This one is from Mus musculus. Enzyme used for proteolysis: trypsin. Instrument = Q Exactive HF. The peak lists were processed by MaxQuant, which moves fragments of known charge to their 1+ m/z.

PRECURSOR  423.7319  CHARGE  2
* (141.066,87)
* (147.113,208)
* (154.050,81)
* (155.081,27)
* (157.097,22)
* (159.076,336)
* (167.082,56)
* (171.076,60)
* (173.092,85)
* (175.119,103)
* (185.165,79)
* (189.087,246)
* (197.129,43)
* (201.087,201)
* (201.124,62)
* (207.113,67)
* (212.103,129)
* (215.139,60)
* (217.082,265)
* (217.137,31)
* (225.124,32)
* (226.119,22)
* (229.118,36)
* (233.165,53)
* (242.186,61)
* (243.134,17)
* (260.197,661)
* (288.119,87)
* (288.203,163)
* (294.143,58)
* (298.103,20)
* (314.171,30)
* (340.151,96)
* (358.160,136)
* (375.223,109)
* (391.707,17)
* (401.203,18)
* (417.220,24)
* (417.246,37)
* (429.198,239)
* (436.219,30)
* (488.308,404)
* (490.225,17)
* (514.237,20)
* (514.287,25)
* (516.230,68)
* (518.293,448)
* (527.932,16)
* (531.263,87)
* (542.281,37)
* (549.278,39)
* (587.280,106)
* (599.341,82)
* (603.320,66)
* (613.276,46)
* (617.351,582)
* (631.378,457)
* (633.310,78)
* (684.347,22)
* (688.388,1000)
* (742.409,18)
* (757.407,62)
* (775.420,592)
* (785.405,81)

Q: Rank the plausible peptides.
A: ASAELDIK 99%

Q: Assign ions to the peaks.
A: 141.066 b2-H2O | 147.113 y1 | 159.076 b2 | 173.092 int AE-CO | 201.087 int AE | 201.124 int LD-CO | 212.103 b3-H2O | 215.139 int EL-CO | 225.124 int EL-H2O | 229.118 int LD | 242.186 y2-H2O | 243.134 int EL | 260.197 y2 | 288.119 int SAE | 314.171 int AEL | 340.151 int ELD-H2O | 358.160 int ELD | 375.223 y3 | 401.203 int SAEL | 429.198 int AELD | 488.308 y4 | 599.341 y5-H2O | 617.351 y5 | 688.388 y6 | 757.407 y7-H2O | 775.420 y7